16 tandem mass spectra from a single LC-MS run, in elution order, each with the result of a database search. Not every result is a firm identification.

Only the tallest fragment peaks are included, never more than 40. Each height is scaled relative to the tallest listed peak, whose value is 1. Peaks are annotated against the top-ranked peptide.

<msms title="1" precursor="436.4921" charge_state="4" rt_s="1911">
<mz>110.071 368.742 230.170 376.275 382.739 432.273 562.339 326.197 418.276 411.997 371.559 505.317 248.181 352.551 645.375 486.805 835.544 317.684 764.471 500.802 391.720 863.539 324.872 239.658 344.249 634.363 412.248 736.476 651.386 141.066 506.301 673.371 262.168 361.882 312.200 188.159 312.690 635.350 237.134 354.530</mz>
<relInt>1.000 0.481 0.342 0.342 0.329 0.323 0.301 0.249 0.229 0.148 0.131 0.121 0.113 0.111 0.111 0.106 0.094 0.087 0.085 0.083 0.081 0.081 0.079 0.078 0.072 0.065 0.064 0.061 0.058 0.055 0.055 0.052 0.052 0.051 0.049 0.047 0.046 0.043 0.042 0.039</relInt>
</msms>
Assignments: y1 +K(tmt) = 376.275 | y2 +E = 505.317 | y3 +G = 562.339 | b2++ +(tmt)-RH = 262.168 | b3 +Q = 651.386 | b3++ = 326.197 | b4 +L = 764.471 | b4++ = 382.739 | b5 +V = 863.539 | b5++ = 432.273 | b6++ +H = 500.802 | y4-H3PO4 = 645.375 | y5-H3PO4++ = 391.720 | b2-NH3 = 506.301 | b3-NH3 = 634.363 | b3-NH3++ = 317.684 | b9-H3PO4++ = 635.350 | a4 = 736.476 | a5 = 835.544 | parent-H3PO4++++ = 411.997 | int. VH = 237.134 | Imm-H = 110.071 | whole tag = 230.170 | parent-H3PO4++++ iso1 = 412.248
Candidate: (tmt)-RHQLVHT(ph)GEK(tmt) (good)

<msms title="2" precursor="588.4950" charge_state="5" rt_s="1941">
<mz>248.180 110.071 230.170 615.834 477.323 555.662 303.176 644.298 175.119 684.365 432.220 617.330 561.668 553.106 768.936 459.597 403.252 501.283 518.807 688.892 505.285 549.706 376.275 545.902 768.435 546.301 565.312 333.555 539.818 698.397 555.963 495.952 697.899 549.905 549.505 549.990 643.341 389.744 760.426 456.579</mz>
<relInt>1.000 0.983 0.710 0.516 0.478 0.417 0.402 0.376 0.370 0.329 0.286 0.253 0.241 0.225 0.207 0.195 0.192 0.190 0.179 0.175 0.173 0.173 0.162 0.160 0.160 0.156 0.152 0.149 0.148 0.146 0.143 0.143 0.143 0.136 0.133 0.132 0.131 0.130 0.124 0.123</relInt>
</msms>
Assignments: y1 +R = 175.119 | y2 +Q = 303.176 | y3 +E = 432.220 | y5 +PD = 644.298 | y6++ +K(tmt) = 501.283 | y7++ +Q = 565.312 | y8++ +T = 615.834 | y9++ +H = 684.365 | y9+++ = 456.579 | b5-H3PO4++ = 539.818 | Imm-H = 110.071 | whole tag = 230.170
Candidate: (tmt)-K(tmt)RS(ph)VS(ph)HGSNHTQK(tmt)PDEQR (tentative); else (tmt)-K(tmt)RSVS(ph)HGS(ph)NHTQK(tmt)PDEQR (speculative); else (tmt)-K(tmt)RS(ph)VSHGS(ph)NHTQK(tmt)PDEQR (speculative)
Positional isomers that this scan does not fully resolve.

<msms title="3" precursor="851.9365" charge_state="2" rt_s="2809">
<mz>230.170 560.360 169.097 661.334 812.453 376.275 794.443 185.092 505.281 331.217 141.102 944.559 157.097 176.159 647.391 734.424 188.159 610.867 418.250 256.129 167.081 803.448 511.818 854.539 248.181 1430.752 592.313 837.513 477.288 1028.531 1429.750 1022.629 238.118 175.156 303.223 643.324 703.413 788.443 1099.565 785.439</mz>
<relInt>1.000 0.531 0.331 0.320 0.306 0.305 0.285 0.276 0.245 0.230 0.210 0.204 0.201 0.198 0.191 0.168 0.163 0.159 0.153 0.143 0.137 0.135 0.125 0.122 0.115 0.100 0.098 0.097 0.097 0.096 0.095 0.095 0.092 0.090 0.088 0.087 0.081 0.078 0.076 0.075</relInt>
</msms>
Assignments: y1 +K(tmt) = 376.275 | y3 +PS = 560.360 | y4 +S = 647.391 | y5 +S = 734.424 | y7 +PL = 944.559 | b1 +(tmt)-T = 331.217 | b2 +S = 418.250 | b3 +S = 505.281 | b4 +S = 592.313 | b5-H3PO4 = 661.334 | a1 = 303.223 | a3 = 477.288 | whole tag = 230.170
Candidate: (tmt)-TSSSS(ph)PLSSPSK(tmt) (firm)

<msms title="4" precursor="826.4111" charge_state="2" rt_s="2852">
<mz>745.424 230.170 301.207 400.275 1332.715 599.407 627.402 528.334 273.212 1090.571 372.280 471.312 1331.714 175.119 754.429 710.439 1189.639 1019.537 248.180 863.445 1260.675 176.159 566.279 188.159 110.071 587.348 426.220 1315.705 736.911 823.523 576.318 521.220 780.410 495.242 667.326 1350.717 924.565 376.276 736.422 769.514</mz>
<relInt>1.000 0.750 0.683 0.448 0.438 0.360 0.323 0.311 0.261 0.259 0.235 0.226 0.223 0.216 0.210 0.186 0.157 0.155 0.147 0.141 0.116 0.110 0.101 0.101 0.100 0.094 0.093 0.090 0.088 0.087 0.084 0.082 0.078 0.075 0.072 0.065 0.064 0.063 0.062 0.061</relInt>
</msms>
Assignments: y1 +R = 175.119 | y3 +HN = 426.220 | b1 +(tmt)-A = 301.207 | b2 +V = 400.275 | b3 +A = 471.312 | b4 +G = 528.334 | b5 +V = 627.402 | y4-H3PO4 = 495.242 | y5-H3PO4 = 566.279 | y6-H3PO4 = 667.326 | y7-H3PO4 = 780.410 | b6-CH4SO = 710.439 | b7-CH4SO = 823.523 | b8-CH4SO = 924.565 | a1 = 273.212 | a2 = 372.280 | a5 = 599.407 | Imm-H = 110.071 | whole tag = 230.170
Candidate: (tmt)-AVAGVM(ox)ITAS(ph)HNR (firm)

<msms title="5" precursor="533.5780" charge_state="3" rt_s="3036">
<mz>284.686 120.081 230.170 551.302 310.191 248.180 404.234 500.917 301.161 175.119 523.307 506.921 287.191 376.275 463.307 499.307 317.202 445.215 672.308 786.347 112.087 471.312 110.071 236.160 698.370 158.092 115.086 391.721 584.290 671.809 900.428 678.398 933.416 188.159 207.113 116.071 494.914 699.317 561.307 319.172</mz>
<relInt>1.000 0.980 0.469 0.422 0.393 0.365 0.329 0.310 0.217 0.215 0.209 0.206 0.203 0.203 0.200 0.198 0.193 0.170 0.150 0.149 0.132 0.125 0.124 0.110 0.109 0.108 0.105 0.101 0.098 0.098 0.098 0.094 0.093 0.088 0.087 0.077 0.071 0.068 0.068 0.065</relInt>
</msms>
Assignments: y1 +R = 175.119 | y3 +GS = 319.172 | b1 +(tmt)-S = 317.202 | b2 +S = 404.234 | b3 +F = 551.302 | b4 +F = 698.370 | b6 +SD = 900.428 | y1-NH3 = 158.092 | y3-H2O = 301.161 | y5-H3PO4 = 445.215 | a3 = 523.307 | parent-H3PO4+++ = 500.917 | Imm-R-NH3 = 112.087 | Imm-F = 120.081 | whole tag = 230.170
Candidate: (tmt)-SSFFSDRGS(ph)GSR (good); else (tmt)-SSFFSDRGSGS(ph)R (speculative)
Positional isomers that this scan does not fully resolve.

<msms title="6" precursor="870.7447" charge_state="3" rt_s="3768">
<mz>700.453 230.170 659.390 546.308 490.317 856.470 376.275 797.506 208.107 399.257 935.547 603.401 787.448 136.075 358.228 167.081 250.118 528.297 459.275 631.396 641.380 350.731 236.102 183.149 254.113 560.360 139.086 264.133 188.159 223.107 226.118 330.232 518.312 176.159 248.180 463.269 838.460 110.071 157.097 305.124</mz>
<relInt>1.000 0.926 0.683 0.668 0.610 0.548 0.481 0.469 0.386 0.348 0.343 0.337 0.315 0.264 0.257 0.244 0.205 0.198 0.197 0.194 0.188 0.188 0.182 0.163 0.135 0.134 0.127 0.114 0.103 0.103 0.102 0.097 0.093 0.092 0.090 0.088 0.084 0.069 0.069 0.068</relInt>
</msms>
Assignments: y1 +K(tmt) = 376.275 | y2 +N = 490.317 | y3 +L = 603.401 | y4 +P = 700.453 | y4++ = 350.731 | y5 +P = 797.506 | y5++ = 399.257 | b1 +(tmt)-Q = 358.228 | b2 +T = 459.275 | b3 +S = 546.308 | b4 +I = 659.390 | b5 +Q = 787.448 | b3-H2O = 528.297 | b4-H2O = 641.380 | b6-H3PO4 = 856.470 | a1 = 330.232 | a3 = 518.312 | a4 = 631.396 | Imm-Y = 136.075 | whole tag = 230.170
Candidate: (tmt)-QTSIQS(ph)PSSYGNSS(ph)PPLNK(tmt) (tentative); else (tmt)-QTSIQS(ph)PSS(ph)YGNSSPPLNK(tmt) (speculative); else (tmt)-QTSIQS(ph)PS(ph)SYGNSSPPLNK(tmt) (speculative); else (tmt)-QTSIQS(ph)PSSYGNS(ph)SPPLNK(tmt) (speculative)
Positional isomers that this scan does not fully resolve.

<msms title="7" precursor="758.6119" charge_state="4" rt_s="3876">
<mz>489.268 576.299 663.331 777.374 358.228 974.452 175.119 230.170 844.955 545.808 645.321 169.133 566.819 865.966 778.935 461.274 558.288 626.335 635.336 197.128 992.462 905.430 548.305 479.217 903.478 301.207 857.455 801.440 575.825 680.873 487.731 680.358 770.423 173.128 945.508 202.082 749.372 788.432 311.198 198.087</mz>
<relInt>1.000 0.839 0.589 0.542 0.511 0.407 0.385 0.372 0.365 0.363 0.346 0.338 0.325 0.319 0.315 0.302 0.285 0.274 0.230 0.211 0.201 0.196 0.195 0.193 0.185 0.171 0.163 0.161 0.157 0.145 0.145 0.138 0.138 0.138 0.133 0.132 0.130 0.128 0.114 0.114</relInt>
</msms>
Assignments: y1 +R = 175.119 | y14+++ = 558.288 | b1 +(tmt)-A = 301.207 | b2 +G = 358.228 | b3 +M = 489.268 | b4 +S = 576.299 | b5 +S = 663.331 | b6 +N = 777.374 | b7 +Q = 905.430 | b8 +S = 992.462 | y5-H3PO4 = 626.335 | y10-H3PO4++ = 575.825 | b5-H2O = 645.321 | b8-H2O = 974.452 | a3 = 461.274 | a4 = 548.305 | a5 = 635.336 | int. PV-CO = 169.133 | int. PV = 197.128 | int. SN = 202.082 | whole tag = 230.170
Candidate: (tmt)-AGMSSNQSISS(ph)PVLDAVPRTPS(ph)RER (tentative); else (tmt)-AGMSSNQSIS(ph)SPVLDAVPRTPS(ph)RER (speculative); else (tmt)-AGMSSNQSISS(ph)PVLDAVPRT(ph)PSRER (speculative)
Positional isomers that this scan does not fully resolve.

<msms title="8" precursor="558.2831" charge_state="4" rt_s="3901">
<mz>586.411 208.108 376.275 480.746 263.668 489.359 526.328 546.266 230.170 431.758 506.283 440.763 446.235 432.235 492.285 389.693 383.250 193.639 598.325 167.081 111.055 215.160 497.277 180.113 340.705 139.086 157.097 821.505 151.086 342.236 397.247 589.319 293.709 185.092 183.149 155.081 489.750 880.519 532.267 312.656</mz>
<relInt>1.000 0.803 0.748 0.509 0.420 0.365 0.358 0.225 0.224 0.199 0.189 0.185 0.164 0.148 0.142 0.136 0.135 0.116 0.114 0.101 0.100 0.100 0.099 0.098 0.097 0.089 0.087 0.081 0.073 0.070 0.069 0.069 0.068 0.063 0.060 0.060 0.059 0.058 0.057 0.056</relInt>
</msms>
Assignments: y1 +K(tmt) = 376.275 | y2 +I = 489.359 | y3 +P = 586.411 | y3++ = 293.709 | y4++ +P = 342.236 | b1++ +(tmt)-R = 193.639 | b3++ +AS(ph) = 312.656 | b5++ +PG = 389.693 | b6++ +L = 446.235 | b7++ +S = 489.750 | b3-H3PO4 = 526.328 | b3-H3PO4++ = 263.668 | b5-H3PO4++ = 340.705 | b6-H3PO4++ = 397.247 | b7-H3PO4 = 880.519 | b7-H3PO4++ = 440.763 | b7-H2O++ = 480.746 | b8-H3PO4++ = 506.283 | b8-H2O++ = 546.266 | b10-H3PO4++ = 598.325 | int. PG = 155.081 | int. PS-CO = 157.097 | int. PS-H2O = 167.081 | int. PS = 185.092 | whole tag = 230.170
Candidate: (tmt)-RAS(ph)PGLSMPSSS(ph)PPIK(tmt) (fair); else (tmt)-RAS(ph)PGLSMPSS(ph)SPPIK(tmt) (speculative)
Positional isomers that this scan does not fully resolve.

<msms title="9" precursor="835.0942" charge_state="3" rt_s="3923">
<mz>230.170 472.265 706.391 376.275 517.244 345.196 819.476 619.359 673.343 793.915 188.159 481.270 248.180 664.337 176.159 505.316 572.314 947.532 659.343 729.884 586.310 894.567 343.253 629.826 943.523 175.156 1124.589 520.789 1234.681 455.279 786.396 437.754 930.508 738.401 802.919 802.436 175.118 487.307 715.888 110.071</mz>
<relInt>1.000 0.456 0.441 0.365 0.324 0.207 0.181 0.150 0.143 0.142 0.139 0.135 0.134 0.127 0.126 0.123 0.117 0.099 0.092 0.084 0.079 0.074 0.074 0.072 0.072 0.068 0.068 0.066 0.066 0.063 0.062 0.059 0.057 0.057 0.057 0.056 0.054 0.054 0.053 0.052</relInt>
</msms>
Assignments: y1 +K(tmt) = 376.275 | y2 +E = 505.316 | y3 +N = 619.359 | y4 +S = 706.391 | y5 +I = 819.476 | y6 +Q = 947.532 | y9 +SSL = 1234.681 | b1 +(tmt)-D = 345.196 | b3 +GD = 517.244 | b4++ +K(tmt) = 437.754 | y2-H2O = 487.307 | y6-NH3 = 930.508 | b5-H3PO4 = 943.523 | b5-H3PO4++ = 472.265 | b6-H3PO4++ = 520.789 | b7-H3PO4++ = 586.310 | b8-H3PO4++ = 629.826 | b9-H3PO4++ = 673.343 | b10-H3PO4++ = 729.884 | b11-H3PO4++ = 793.915 | parent-H3PO4+++ = 802.436 | whole tag = 230.170
Candidate: (tmt)-DGDK(tmt)S(ph)PMSSLQISNEK(tmt) (firm)

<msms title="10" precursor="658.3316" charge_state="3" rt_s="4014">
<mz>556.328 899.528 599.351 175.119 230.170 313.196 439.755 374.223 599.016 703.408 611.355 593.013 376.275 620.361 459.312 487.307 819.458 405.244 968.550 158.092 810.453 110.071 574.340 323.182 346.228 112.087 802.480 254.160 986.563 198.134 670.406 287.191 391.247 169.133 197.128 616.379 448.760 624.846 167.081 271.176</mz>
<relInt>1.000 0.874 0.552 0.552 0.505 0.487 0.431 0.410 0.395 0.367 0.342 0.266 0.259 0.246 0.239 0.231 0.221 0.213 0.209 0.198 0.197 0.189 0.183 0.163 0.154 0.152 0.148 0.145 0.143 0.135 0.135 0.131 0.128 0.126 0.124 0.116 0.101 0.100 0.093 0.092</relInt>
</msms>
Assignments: y1 +R = 175.119 | y5 = 616.379 | y6 +S = 703.408 | y7 +V = 802.480 | y8 +P = 899.528 | b1 +(tmt)-G = 287.191 | b2 +S = 374.223 | b3 +L = 487.307 | y1-NH3 = 158.092 | y2-NH3 = 271.176 | y5-NH3 = 599.351 | y9-H3PO4 = 968.550 | y11-H3PO4++ = 611.355 | b4-H3PO4 = 556.328 | b6-H3PO4++ = 405.244 | a2 = 346.228 | a3 = 459.312 | int. PV-CO = 169.133 | int. PV = 197.128 | int. PR = 254.160 | Imm-R-NH3 = 112.087 | whole tag = 230.170
Candidate: (tmt)-GSLS(ph)PRS(ph)PVSSLQIR (firm)

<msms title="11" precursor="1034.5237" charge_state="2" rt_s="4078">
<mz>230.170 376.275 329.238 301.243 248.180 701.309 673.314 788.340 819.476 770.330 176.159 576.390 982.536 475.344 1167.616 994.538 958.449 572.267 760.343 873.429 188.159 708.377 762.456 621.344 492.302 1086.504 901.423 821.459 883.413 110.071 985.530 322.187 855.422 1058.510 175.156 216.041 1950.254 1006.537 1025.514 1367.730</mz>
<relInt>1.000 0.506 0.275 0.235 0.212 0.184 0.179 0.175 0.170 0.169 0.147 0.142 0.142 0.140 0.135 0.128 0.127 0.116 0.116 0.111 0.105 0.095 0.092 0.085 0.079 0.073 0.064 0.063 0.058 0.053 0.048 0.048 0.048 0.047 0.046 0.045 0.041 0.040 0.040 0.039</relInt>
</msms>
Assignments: y1 +K(tmt) = 376.275 | y2 +V = 475.344 | y3 +T = 576.390 | y5 +GE = 762.456 | y6 +G = 819.476 | y7 +Y = 982.536 | y9 +GQ = 1167.616 | y11 +SI = 1367.730 | b1 +(tmt)-V = 329.238 | b2 +Y(ph) = 572.267 | b3 +E = 701.309 | b4 +S = 788.340 | b5 +I = 901.423 | b6 +G = 958.449 | b7 +Q = 1086.504 | b4-H2O = 770.330 | b5-H2O = 883.413 | a1 = 301.243 | a3 = 673.314 | a4 = 760.343 | a5 = 873.429 | a7 = 1058.510 | parent-H3PO4++ = 985.530 | parent-H2O++ = 1025.514 | Imm-Y(ph) = 216.041 | whole tag = 230.170
Candidate: (tmt)-VY(ph)ESIGQYGGETVK(tmt) (firm)

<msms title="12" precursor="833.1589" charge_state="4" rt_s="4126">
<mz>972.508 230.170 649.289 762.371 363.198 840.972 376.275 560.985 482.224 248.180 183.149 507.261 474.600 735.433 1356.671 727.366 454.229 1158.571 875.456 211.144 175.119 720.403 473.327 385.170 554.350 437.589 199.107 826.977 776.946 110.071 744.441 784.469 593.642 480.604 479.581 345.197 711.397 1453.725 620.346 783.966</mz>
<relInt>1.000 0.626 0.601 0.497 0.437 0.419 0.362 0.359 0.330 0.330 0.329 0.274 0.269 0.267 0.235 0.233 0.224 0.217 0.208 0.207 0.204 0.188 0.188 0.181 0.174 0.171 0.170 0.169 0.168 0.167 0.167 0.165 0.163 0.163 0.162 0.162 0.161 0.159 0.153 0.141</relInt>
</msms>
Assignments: y1 +R = 175.119 | y3 +ST = 363.198 | y6 +GND = 649.289 | y7 +L = 762.371 | y8 +L = 875.456 | y9 +P = 972.508 | y11 +GE = 1158.571 | y13 +PT = 1356.671 | y14 +P = 1453.725 | y14++ = 727.366 | b1 +(tmt)-D = 345.197 | int. PTGE = 385.170 | int. PPTGE = 482.224 | whole tag = 230.170
Candidate: (tmt)-DGRGS(ph)EK(tmt)S(ph)VTIQPPTGEPLLGNDSTR (speculative); else (tmt)-DGRGS(ph)EK(tmt)SVT(ph)IQPPTGEPLLGNDSTR (speculative); else (tmt)-DGRGSEK(tmt)S(ph)VT(ph)IQPPTGEPLLGNDSTR (speculative)
Positional isomers that this scan does not fully resolve.

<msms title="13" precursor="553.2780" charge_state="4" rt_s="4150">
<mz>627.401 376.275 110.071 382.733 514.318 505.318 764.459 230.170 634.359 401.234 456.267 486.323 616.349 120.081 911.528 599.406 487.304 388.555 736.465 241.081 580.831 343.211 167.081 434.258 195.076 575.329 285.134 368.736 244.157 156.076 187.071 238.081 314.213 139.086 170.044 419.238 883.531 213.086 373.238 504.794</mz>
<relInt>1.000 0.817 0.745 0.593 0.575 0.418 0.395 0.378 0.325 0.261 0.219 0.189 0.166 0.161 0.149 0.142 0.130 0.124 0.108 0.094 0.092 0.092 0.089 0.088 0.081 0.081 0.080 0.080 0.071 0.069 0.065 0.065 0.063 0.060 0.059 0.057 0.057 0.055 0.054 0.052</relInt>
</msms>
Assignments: y1 +K(tmt) = 376.275 | y2 +E = 505.318 | y3 +E = 634.359 | b2 +(tmt)-GN = 401.234 | b3 +L = 514.318 | b4 +L = 627.401 | b5 +H = 764.459 | b5++ = 382.733 | b6 +F = 911.528 | b6++ = 456.267 | b7++ +P = 504.794 | y2-H2O = 487.304 | y2-H2O++ = 244.157 | y3-H2O = 616.349 | a2 = 373.238 | a3 = 486.323 | a4 = 599.406 | a5 = 736.465 | a6 = 883.531 | int. GE = 187.071 | int. HF = 285.134 | Imm-H = 110.071 | Imm-F = 120.081 | whole tag = 230.170
Candidate: (tmt)-GNLLHFPSS(ph)QGEEEK(tmt) (tentative); else (tmt)-GNLLHFPS(ph)SQGEEEK(tmt) (tentative)
Positional isomers that this scan does not fully resolve.

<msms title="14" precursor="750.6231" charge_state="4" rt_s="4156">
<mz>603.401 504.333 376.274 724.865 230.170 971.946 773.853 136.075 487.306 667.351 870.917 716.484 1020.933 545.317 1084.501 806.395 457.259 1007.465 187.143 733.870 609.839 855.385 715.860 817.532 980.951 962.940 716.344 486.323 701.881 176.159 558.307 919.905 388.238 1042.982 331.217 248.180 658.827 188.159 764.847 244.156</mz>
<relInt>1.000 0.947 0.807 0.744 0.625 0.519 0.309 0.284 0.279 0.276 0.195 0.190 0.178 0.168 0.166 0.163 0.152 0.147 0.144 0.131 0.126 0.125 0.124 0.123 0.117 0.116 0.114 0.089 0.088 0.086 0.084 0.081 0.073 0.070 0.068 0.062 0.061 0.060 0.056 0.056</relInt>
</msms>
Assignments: y1 +K(tmt) = 376.274 | y2 +Q = 504.333 | y3 +V = 603.401 | y4 +I = 716.484 | y5 +T = 817.532 | b1 +(tmt)-T = 331.217 | b2 +G = 388.238 | b8++ = 658.827 | b9++ +D = 716.344 | b10++ +D = 773.853 | b11++ +Y = 855.385 | b12++ +E = 919.905 | b14++ +SD = 1020.933 | y2-H2O = 486.323 | y2-NH3 = 487.306 | y2-NH3++ = 244.156 | b3-H3PO4 = 457.259 | b4-H3PO4 = 558.307 | b7-H3PO4++ = 545.317 | b8-H3PO4++ = 609.839 | b9-H3PO4++ = 667.351 | b10-H3PO4++ = 724.865 | b10-H2O++ = 764.847 | b11-H3PO4++ = 806.395 | b12-H3PO4++ = 870.917 | b14-H3PO4++ = 971.946 | b15-H3PO4++ = 1007.465 | b16-H3PO4++ = 1042.982 | Imm-Y = 136.075 | whole tag = 230.170
Candidate: (tmt)-TGS(ph)TSSK(tmt)EDDYESDAATIVQK(tmt) (fair); else (tmt)-TGST(ph)SSK(tmt)EDDYESDAATIVQK(tmt) (speculative); else (tmt)-TGSTS(ph)SK(tmt)EDDYESDAATIVQK(tmt) (speculative)
Positional isomers that this scan does not fully resolve.

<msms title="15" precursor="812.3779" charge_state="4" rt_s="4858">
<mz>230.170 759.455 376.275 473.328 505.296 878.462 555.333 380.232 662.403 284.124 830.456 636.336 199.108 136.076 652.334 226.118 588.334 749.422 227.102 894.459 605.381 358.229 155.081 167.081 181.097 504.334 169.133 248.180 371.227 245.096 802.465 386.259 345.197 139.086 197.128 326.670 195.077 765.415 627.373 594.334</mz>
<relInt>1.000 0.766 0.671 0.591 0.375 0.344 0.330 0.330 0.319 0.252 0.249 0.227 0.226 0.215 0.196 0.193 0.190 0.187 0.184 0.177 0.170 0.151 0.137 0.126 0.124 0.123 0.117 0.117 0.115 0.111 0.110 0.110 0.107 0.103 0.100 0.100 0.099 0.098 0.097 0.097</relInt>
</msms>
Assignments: y1 +K(tmt) = 376.275 | y2 +Q = 504.334 | y3 +T = 605.381 | y4 +G = 662.403 | y5 +P = 759.455 | y5++ = 380.232 | b2 +(tmt)-GA = 358.229 | b3 +F = 505.296 | b4 +M(ox) = 652.334 | b5 +L = 765.415 | b6 +E = 894.459 | y5-H2O++ = 371.227 | b4-CH4SO = 588.334 | b6-CH4SO = 830.456 | int. PG = 155.081 | int. EP-CO = 199.108 | int. PAG = 226.118 | int. EP = 227.102 | int. PEG = 284.124 | whole tag = 230.170
Candidate: (tmt)-GAFM(ox)LEPEGM(ox)S(ph)PMEPAGVSPMPGTQK(tmt) (speculative); else (tmt)-GAFM(ox)LEPEGMS(ph)PMEPAGVSPM(ox)PGTQK(tmt) (speculative); else (tmt)-GAFM(ox)LEPEGM(ox)SPMEPAGVS(ph)PMPGTQK(tmt) (speculative); else (tmt)-GAFM(ox)LEPEGMS(ph)PM(ox)EPAGVSPMPGTQK(tmt) (speculative)
Positional isomers that this scan does not fully resolve.

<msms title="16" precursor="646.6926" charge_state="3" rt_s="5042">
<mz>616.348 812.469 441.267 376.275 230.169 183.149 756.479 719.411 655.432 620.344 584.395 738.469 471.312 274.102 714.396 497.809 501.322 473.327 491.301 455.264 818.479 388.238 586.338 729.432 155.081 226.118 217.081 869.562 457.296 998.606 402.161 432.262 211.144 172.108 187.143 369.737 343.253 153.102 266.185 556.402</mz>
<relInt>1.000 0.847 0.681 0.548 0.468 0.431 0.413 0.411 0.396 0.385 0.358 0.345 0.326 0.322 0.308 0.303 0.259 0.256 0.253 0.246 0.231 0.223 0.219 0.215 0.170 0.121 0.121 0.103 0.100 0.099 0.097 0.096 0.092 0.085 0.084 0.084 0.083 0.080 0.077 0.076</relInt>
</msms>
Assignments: y1 +K(tmt) = 376.275 | y2 +D = 491.301 | y3 +E = 620.344 | y4 +V = 719.411 | y5 +V = 818.479 | b2 +(tmt)-SA = 388.238 | b3 +I = 501.322 | b4 +D = 616.348 | b5 +L = 729.432 | b6-H3PO4 = 812.469 | a3 = 473.327 | int. PI-CO = 183.149 | int. PI = 211.144 | int. IVVE = 441.267 | whole tag = 230.169
Candidate: (tmt)-SAIDLT(ph)PIVVEDK(tmt) (firm)

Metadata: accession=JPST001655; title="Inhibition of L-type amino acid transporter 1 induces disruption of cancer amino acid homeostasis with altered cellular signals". The analysed material came from Homo sapiens. Tryptic phosphopeptides enriched by Fe(III)-IMAC, TMT 10-plex labeled, mixed, high pH C18 fractionated; nano LC-MS/MS on Q Exactive, MS2-based TMT quantitation. Conditions of this sample: material: biliary tract cancer cells; strain: KKU-213; time: 30 min; extract: Fe(III)-IMAC phosphopeptide enrichment. Protein cleavage by trypsin. Acquired on Q Exactive.